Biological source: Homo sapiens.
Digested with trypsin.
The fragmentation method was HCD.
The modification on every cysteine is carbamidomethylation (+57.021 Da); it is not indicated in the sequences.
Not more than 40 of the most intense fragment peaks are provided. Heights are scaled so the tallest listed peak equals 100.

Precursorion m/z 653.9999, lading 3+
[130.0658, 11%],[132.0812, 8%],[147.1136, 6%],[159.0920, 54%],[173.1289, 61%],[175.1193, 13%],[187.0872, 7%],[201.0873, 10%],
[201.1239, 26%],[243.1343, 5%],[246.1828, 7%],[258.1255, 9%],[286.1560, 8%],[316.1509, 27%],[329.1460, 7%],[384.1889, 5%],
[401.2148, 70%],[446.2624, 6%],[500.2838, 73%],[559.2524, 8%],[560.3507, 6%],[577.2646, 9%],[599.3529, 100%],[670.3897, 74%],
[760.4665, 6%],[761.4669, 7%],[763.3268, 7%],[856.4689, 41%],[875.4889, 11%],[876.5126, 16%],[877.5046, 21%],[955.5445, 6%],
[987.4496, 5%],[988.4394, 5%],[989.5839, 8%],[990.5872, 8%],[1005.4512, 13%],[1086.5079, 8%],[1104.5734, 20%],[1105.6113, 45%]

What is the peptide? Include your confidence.
AEQTFGELEVWAVVPER (0.99)

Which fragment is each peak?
{"159.0920": "imm. W", "175.1193": "y1", "201.0873": "b2", "243.1343": "int EL", "258.1255": "int WA", "286.1560": "int VW", "329.1460": "b3", "384.1889": "y3-NH3", "401.2148": "y3", "500.2838": "y4", "559.2524": "b5-H2O", "577.2646": "b5", "599.3529": "y5", "670.3897": "y6", "763.3268": "b7", "856.4689": "y7", "955.5445": "y8", "987.4496": "b9-H2O", "1005.4512": "b9", "1086.5079": "b10-H2O"}